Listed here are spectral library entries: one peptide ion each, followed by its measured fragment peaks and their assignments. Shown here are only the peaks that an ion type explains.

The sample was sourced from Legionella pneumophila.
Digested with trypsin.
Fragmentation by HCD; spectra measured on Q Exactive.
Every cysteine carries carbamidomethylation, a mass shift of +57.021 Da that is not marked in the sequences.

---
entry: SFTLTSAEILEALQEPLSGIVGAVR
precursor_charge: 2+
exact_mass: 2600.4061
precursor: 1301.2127
mz_values: [120.081, 175.119, 215.139, 274.187, 298.176, 314.171, 318.145, 336.155, 345.225, 389.167, 401.203, 402.246, 431.229, 501.314, 532.277, 550.288, 614.400, 619.308, 671.420, 690.348, 708.357, 758.451, 819.389, 837.399, 932.474, 950.484, 968.589, 1045.558, 1063.568, 1079.619, 1097.632, 1174.599, 1192.610, 1207.680, 1208.664, 1225.691, 1245.635, 1263.644, 1338.774, 1409.812, 1520.844, 1538.854, 1651.939, 1765.016, 1894.064]
intensity_values: [2, 14, 2, 9, 3, 3, 9, 6, 3, 3, 3, 23, 7, 19, 10, 7, 3, 4, 11, 7, 4, 10, 19, 12, 12, 7, 100, 6, 3, 4, 42, 4, 3, 3, 8, 38, 3, 6, 30, 28, 3, 19, 19, 5, 4]
annotation: ["immonium F", "y1", "int. TL", "y2", "int. PLS", "int. AEI", "b3-18", "b3", "y3", "int. TSAE", "int. SAEI", "y4", "b4-18", "y5", "b5-18", "b5", "y6", "b6-18", "y7", "b7-18", "b7", "y8", "b8-18", "b8", "b9-18", "b9", "y10", "b10-18", "b10", "y11-18", "y11", "b11-18", "b11", "y12-18", "y12-17", "y12", "b12-18", "b12", "y13", "y14", "y15-18", "y15", "y16", "y17", "y18"]
Probability: 99%

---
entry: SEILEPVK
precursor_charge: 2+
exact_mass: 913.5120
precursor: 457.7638
mz_values: [102.055, 129.102, 130.086, 147.113, 169.134, 189.087, 197.129, 199.071, 199.181, 215.139, 217.082, 227.175, 229.155, 243.134, 246.181, 325.224, 330.166, 343.234, 356.218, 454.266, 472.277, 585.361, 698.445, 809.477, 827.489]
intensity_values: [8, 25, 9, 27, 14, 100, 23, 3, 17, 8, 86, 11, 11, 9, 6, 3, 10, 100, 3, 24, 15, 48, 77, 3, 3]
annotation: ["immonium E", "y1-18", "y1-17", "y1", "int. PV-28", "a2", "int. PV", "b2-18", "int. IL-28", "int. EI-28", "b2", "int. IL", "y2-17", "int. EI", "y2", "y3-18", "b3", "y3", "int. EIL", "y4-18", "y4", "y5", "y6", "y7-18", "y7"]
Probability: 99%

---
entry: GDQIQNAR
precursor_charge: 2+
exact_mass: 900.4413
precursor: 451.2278
mz_values: [101.071, 145.061, 173.056, 175.119, 242.150, 244.093, 244.632, 246.156, 283.103, 284.088, 301.114, 343.172, 360.199, 470.247, 471.231, 488.258, 601.342, 712.374, 729.401]
intensity_values: [54, 12, 31, 16, 4, 5, 3, 11, 7, 5, 32, 5, 35, 7, 16, 100, 59, 20, 17]
annotation: ["immonium Q", "a2", "b2", "y1", "int. QI", "int. DQ", "y4(2+)", "y2", "b3-18", "b3-17", "b3", "y3-17", "y3", "y4-18", "y4-17", "y4", "y5", "y6-17", "y6"]
Probability: 99%